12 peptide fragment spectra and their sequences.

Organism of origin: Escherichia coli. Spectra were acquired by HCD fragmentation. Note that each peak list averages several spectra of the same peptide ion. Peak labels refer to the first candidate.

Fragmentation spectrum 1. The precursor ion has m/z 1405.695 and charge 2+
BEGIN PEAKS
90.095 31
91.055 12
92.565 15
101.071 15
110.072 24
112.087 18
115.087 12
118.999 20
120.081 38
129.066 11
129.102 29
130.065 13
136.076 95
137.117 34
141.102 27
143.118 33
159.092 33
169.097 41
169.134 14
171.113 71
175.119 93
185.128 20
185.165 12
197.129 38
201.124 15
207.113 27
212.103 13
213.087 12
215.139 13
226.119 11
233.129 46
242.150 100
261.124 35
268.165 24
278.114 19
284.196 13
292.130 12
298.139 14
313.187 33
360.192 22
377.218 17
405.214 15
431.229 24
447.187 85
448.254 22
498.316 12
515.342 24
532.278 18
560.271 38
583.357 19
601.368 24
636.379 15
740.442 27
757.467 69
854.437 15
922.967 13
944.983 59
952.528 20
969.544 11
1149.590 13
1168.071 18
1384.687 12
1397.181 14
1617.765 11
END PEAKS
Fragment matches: R-NH3 immonium at 112.09, Y immonium at 136.08, a2 at 143.12, W immonium at 159.09, b2 at 171.11, y1 at 175.12, b3 at 242.15, a4 at 377.22, b4 at 405.21, internal-PYAD at 447.19, y4-NH3 at 498.32, y4 at 515.34, internal-PYADL at 560.27, y6-NH3 at 740.44, y6 at 757.47, y16(2+) at 944.98, y8-NH3 at 952.53, y8 at 969.54, y20(2+) at 1168.07, precursor-NH3(2+) at 1397.18
Proposed peptide: GLAYAPYADLVWCETSTPDLELARR (very likely)
Explained intensity: 49%; From protein: Isocitrate lyase (aceA, P0A9G6); Location: 276-300

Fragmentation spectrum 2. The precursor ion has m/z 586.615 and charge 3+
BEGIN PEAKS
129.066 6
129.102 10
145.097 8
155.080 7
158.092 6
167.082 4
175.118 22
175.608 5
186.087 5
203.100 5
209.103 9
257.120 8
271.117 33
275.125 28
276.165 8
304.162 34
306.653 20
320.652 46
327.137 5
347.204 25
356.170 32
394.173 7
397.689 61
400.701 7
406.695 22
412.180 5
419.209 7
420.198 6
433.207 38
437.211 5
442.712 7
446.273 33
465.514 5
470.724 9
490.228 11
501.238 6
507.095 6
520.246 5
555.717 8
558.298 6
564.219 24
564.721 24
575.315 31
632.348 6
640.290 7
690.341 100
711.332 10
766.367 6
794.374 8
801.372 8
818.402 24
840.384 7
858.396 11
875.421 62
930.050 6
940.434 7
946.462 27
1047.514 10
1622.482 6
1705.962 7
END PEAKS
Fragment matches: internal-AG at 129.07, y1-NH3 at 158.09, y1 at 175.12, internal-GQ at 186.09, internal-AGQ at 257.12, b4(2+) at 271.12, b2 at 275.13, y2 at 276.17, b5(2+) at 320.65, y3 at 347.20, b6(2+) at 356.17, b3-H2O at 394.17, b7-H2O(2+) at 397.69, y7-H2O(2+) at 400.70, b7(2+) at 406.70, b3 at 412.18, b8-H2O(2+) at 433.21, internal-HEVA at 437.21, y4 at 446.27, b9(2+) at 470.72, y5 at 575.32, b5 at 640.29, y6 at 690.34, b6 at 711.33, b7-H2O at 794.37, y7-NH3 at 801.37, y7 at 818.40, y8-NH3 at 858.40, y8 at 875.42, b9 at 940.43, y9 at 946.46, y10 at 1047.51
Proposed peptide: HHHEVATAGQN[Deamidated]EVATR (near certain)
Explained intensity: 73%; From protein: Glutamine synthetase (glnA, P0A9C5); Location: 210-225

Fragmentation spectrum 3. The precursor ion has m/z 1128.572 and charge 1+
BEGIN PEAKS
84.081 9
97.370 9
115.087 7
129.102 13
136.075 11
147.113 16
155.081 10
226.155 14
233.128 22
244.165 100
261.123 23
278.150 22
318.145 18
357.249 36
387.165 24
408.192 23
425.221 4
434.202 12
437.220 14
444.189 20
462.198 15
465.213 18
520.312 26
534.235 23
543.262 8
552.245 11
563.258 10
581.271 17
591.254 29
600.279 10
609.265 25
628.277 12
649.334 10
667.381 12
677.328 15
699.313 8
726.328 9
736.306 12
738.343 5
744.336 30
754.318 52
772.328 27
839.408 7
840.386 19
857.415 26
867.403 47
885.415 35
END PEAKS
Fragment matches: K-NH3 immonium at 84.08, y1-H2O at 129.10, Y immonium at 136.08, y1 at 147.11, internal-GP at 155.08, y2-H2O at 226.16, internal-PY-CO at 233.13, y2 at 244.17, internal-PY at 261.12, internal-GPY at 318.15, y3 at 357.25, internal-PYF at 408.19, a5 at 434.20, b5-H2O at 444.19, b5 at 462.20, internal-GPYF at 465.21, y4 at 520.31, a6 at 581.27, b6-H2O at 591.25, b6 at 609.27, y5 at 667.38, a7 at 744.34, b7-H2O at 754.32, b7 at 772.33, a8 at 857.42, b8-H2O at 867.40, b8 at 885.42
Proposed peptide: GSGPYFYLPK (near certain)
Explained intensity: 74%; From protein: Malate synthase A (aceB, P08997); Location: 206-215

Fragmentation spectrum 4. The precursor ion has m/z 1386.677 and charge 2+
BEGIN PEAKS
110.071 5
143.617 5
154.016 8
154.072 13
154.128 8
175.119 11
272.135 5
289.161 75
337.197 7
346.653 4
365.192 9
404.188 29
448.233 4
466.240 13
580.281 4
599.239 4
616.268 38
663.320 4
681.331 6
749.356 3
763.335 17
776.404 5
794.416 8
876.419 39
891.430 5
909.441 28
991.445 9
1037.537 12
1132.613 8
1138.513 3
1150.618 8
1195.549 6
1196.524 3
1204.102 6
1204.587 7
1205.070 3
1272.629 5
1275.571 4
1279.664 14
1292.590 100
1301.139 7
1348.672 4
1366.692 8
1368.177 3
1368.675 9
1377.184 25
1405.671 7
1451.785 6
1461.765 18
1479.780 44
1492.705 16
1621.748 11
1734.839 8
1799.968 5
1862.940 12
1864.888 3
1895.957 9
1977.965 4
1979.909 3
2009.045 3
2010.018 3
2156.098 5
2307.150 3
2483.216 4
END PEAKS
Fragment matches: H immonium at 110.07, y1 at 175.12, y2-H2O at 272.14, a4 at 337.20, b4 at 365.19, b5-H2O at 448.23, b5 at 466.24, b7 at 580.28, y5-H2O at 599.24, b8-H2O at 663.32, b8 at 681.33, b9-H2O at 776.40, b9 at 794.42, b10-H2O at 891.43, b10 at 909.44, b11 at 1037.54, b12-H2O at 1132.61, b12 at 1150.62, y10 at 1196.52, y22(2+) at 1204.59, y22(2+) isotope at 1205.07, y11-H2O at 1275.57, b13 at 1279.66, b14-H2O at 1348.67, b14 at 1366.69, a15 at 1451.79, b15-H2O at 1461.77, b15 at 1479.78, b19 at 1895.96, b20 at 2009.05, b20 isotope at 2010.02, b21 at 2156.10, b24 at 2483.22
Proposed peptide: GLGHTGGTLDKLESIPGFDIFPDDN[Deamidated]R (very likely)
Explained intensity: 37%; From protein: Thymidine phosphorylase (deoA, P07650); Location: 116-141

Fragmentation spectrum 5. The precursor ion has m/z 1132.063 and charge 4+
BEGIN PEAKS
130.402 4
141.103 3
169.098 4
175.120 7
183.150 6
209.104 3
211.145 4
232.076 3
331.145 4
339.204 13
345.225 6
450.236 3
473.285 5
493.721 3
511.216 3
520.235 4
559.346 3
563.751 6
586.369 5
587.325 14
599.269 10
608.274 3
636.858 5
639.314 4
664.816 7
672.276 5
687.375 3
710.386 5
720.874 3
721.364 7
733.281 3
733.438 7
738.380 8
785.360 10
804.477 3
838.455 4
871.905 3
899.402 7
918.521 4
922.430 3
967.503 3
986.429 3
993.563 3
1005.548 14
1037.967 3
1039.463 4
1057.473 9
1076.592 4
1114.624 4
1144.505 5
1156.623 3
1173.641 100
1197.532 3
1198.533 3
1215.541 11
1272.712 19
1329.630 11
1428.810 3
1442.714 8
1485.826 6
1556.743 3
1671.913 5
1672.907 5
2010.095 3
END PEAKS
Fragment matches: internal-PA-CO at 141.10, internal-PA at 169.10, y1 at 175.12, internal-PI-CO at 183.15, b2 at 209.10, internal-PI at 211.15, internal-C[Carbamidomethyl]A at 232.08, internal-C[Carbamidomethyl]AV at 331.15, y3 at 345.23, y4 at 473.29, b9(2+) at 493.72, b10-H2O(2+) at 520.24, b11-H2O(2+) at 563.75, y5 at 586.37, y11(2+) at 587.33, b12-H2O(2+) at 599.27, b12(2+) at 608.27, y12(2+) at 636.86, b13(2+) at 664.82, b6 at 672.28, b14(2+) at 721.36, y6 at 733.44, b7 at 785.36, y7 at 804.48, b17(2+) at 871.91, b8 at 899.40, y8 at 918.52, b18(2+) at 922.43, b9 at 986.43, y9 at 1005.55, b20(2+) at 1037.97, b10-H2O at 1039.46, b10 at 1057.47, y10 at 1076.59, b11 at 1144.51, y11-NH3 at 1156.62, y11 at 1173.64, b12-H2O at 1197.53, b12-H2O isotope at 1198.53, b12 at 1215.54, y12 at 1272.71, y14 at 1428.81, y15 at 1485.83, b15 at 1556.74
Proposed peptide: HAAYNDINSASALIDDATC[Carbamidomethyl]AVIVEPIQ[Deamidated]GEGGVVPASNAFLQGLR (near certain)
Explained intensity: 78%

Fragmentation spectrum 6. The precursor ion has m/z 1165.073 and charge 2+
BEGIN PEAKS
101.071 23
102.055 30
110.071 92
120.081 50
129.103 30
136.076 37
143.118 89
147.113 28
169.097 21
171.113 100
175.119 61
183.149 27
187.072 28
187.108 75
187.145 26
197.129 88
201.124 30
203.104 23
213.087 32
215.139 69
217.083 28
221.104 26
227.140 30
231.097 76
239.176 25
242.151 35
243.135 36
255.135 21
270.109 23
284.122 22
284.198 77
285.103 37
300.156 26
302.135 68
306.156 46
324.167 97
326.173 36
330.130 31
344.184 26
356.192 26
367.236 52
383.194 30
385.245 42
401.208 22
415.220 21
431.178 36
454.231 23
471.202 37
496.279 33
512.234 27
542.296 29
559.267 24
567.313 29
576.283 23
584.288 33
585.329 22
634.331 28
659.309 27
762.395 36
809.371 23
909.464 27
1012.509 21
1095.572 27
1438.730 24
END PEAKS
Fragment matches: Q immonium at 101.07, E immonium at 102.06, H immonium at 110.07, F immonium at 120.08, a2 at 143.12, y2-H2O at 169.10, b2 at 171.11, y2 at 187.11, internal-TEA-H2O at 284.12, b3 at 284.20, internal-TEA at 302.14, y3-H2O at 306.16, y3 at 324.17, internal-LTE-H2O at 326.17, internal-EAE at 330.13, internal-LTE at 344.18, internal-QNL at 356.19, b4-H2O at 367.24, b4 at 385.25, internal-LTEA at 415.22, internal-TEAE at 431.18, y4 at 471.20, b5-H2O at 496.28, internal-NLM[Oxidation]H at 512.23, b6-H2O at 567.31, y5 at 584.29, b6 at 585.33, y6-CH4SO at 634.33, y7-CH4SO at 762.40, y7-NH3 at 809.37, y10-CH4SO at 1095.57
Proposed peptide: GLLTEAELDDIFSVQNLM[Oxidation]HPA (very likely)
Explained intensity: 55%; From protein: Aspartate ammonia-lyase (aspA, P0AC38); Location: 446-466

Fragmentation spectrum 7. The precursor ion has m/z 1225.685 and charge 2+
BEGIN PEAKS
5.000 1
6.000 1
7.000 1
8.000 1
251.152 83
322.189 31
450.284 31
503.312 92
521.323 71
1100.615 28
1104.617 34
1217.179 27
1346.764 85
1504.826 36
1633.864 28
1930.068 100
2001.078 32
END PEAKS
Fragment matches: b2 at 251.15, b3 at 322.19, b4 at 450.28, b5-H2O at 503.31, b5 at 521.32, y24(2+) at 1100.62, b11 at 1104.62, precursor-NH3(2+) at 1217.18, y15 at 1346.76, y17 at 1504.83, y18 at 1633.86, y21 at 1930.07, y22 at 2001.08
Proposed peptide: HLAKAPAKESAPAAAAPAAQPALAAR (very likely)
Explained intensity: 99%; From protein: Dihydrolipoyllysine-residue succinyltransferase component of 2-oxoglutarate dehydrogenase complex (sucB, P0AFG6); Location: 149-174

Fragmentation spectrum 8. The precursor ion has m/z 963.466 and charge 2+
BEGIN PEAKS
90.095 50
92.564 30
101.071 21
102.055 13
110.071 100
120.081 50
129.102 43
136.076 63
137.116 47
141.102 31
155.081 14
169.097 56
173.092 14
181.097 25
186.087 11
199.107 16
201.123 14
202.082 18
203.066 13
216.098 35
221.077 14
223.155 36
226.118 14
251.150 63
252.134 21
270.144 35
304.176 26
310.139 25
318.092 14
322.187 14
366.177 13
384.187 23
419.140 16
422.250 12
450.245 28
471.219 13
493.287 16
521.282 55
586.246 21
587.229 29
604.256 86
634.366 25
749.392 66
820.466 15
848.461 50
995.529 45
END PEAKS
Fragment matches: E immonium at 102.06, H immonium at 110.07, F immonium at 120.08, internal-PA-CO at 141.10, internal-AT-H2O at 155.08, internal-PA at 169.10, internal-AT at 173.09, internal-PT-H2O at 181.10, internal-PT at 199.11, internal-NS at 202.08, y2-H2O at 203.07, internal-TN at 216.10, y2 at 221.08, a2 at 223.16, b2 at 251.15, internal-PAT-H2O at 252.13, internal-PAT at 270.14, b3-H2O at 304.18, y3-NH3 at 318.09, b3 at 322.19, internal-PATN at 384.19, y4-NH3 at 419.14, a5 at 422.25, b5 at 450.25, internal-PATNS at 471.22, a6 at 493.29, b6 at 521.28, y6-H2O at 586.25, y6-NH3 at 587.23, y6 at 604.26, b7 at 634.37, b8 at 749.39, a9 at 820.47, b9 at 848.46, b10 at 995.53
Proposed peptide: HLAGAAIDVFPTEPATNSD (near certain)
Explained intensity: 77%; From protein: D-3-phosphoglycerate dehydrogenase (serA, P0A9T0); Location: 257-275

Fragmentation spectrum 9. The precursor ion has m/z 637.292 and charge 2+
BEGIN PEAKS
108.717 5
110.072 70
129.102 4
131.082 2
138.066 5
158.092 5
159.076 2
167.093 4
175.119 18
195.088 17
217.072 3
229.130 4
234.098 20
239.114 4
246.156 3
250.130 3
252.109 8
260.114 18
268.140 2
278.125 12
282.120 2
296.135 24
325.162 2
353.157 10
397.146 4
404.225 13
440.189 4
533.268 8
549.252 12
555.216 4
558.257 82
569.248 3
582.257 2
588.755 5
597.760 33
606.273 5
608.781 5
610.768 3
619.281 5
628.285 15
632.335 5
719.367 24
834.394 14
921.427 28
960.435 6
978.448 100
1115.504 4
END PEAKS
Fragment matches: H immonium at 110.07, a2 at 131.08, y1-NH3 at 158.09, b2 at 159.08, internal-HG-CO at 167.09, y1 at 175.12, internal-HG at 195.09, y2-NH3 at 229.13, internal-TH at 239.11, y2 at 246.16, a3 at 268.14, b3-H2O at 278.13, internal-HGS at 282.12, b3 at 296.14, a4 at 325.16, b4 at 353.16, internal-HGSD at 397.15, y4 at 404.23, b5 at 440.19, y5 at 533.27, y11-H2O(2+) at 549.25, b6 at 555.22, y11(2+) at 558.26, y12(2+) at 608.78, precursor-H2O(2+) at 628.29, y6 at 632.34, y7 at 719.37, y8 at 834.39, y9 at 921.43, y10-H2O at 960.44, y10 at 978.45, y11 at 1115.50
Proposed peptide: GTHGSDSVESAAR (near certain)
Explained intensity: 81%; From protein: Nucleoside diphosphate kinase (ndk, P0A763); Location: 115-127

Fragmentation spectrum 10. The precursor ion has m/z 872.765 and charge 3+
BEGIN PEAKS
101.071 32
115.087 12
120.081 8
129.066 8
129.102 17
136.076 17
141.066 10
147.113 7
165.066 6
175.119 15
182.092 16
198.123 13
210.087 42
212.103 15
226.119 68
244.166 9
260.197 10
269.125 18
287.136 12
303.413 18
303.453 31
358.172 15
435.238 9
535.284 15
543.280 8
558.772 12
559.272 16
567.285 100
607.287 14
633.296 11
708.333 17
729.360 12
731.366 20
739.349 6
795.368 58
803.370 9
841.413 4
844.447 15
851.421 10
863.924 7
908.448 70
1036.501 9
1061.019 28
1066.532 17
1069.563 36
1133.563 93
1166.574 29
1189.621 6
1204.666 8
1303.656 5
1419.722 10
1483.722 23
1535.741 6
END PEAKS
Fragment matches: Q immonium at 101.07, F immonium at 120.08, Y immonium at 136.08, b2-H2O at 141.07, y1 at 175.12, internal-PQ-CO at 198.12, internal-PQ at 226.12, b3-H2O at 269.13, b3 at 287.14, b4 at 358.17, y3 at 435.24, y10-CH4SO(2+) at 535.28, y5-CH4SO at 543.28, y10-NH3(2+) at 558.77, y10-NH3(2+) isotope at 559.27, y10(2+) at 567.29, y5 at 607.29, b6 at 633.30, y6 at 708.33, b7-NH3 at 729.36, y7-CH4SO at 731.37, y7 at 795.37, y8-CH4SO at 844.45, precursor-CH4SO(3+) at 851.42, y8 at 908.45, y9 at 1036.50, y10-CH4SO at 1069.56, y10 at 1133.56, y12 at 1303.66, b13-CH4SO at 1419.72, b13 at 1483.72
Proposed peptide: GTQAQFIM[Oxidation]EKYGIPQISTGDM[Oxidation]LR (near certain)
Explained intensity: 71%; From protein: Adenylate kinase (adk, P69441); Location: 14-36

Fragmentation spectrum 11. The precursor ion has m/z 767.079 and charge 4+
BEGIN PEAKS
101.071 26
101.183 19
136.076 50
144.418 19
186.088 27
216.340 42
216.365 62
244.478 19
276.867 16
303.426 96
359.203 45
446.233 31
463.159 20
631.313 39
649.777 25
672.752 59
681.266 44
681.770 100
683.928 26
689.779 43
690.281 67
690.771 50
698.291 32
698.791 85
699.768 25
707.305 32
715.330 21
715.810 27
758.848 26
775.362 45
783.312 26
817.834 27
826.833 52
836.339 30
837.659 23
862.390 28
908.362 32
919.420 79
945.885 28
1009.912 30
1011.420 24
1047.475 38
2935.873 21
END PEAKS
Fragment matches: Q immonium at 101.07, Y immonium at 136.08, b2 at 186.09, y3 at 359.20, y4 at 446.23, y6 at 631.31, y8 at 775.36, b25(3+) at 783.31, b18-H2O(2+) at 826.83, y9 at 862.39, b19-H2O(2+) at 908.36, y10 at 919.42, b20(2+) at 945.89, b21(2+) at 1009.91, y11 at 1047.48
Proposed peptide: GQSSSHGQHGSGSSQSSSYGQQGSGSGQSPSR (very likely)
Explained intensity: 35%

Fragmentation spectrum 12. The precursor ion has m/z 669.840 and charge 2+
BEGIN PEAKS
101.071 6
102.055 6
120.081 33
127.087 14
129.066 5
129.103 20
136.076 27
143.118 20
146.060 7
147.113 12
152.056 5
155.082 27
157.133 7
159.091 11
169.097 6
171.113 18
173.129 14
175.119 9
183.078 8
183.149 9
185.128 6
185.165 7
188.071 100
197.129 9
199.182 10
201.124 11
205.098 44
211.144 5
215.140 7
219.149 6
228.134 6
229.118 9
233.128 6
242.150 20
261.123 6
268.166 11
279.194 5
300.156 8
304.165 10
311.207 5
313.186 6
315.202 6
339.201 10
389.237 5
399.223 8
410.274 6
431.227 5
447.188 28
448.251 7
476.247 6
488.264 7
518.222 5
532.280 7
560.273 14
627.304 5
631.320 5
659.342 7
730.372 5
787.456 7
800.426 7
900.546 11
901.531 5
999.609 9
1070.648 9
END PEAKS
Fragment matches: Y immonium at 136.08, a2 at 143.12, W immonium at 159.09, b2 at 171.11, y1 at 205.10, b3 at 242.15, internal-ADL at 300.16, y2 at 304.17, internal-ADLV at 399.22, internal-PYAD at 447.19, a5 at 448.25, b5 at 476.25, y4 at 532.28, internal-PYADL at 560.27, internal-PYADLV at 659.34
Proposed peptide: GLAYAPYADLVW (near certain)
Explained intensity: 32%; From protein: Isocitrate lyase (aceA, P0A9G6); Location: 276-287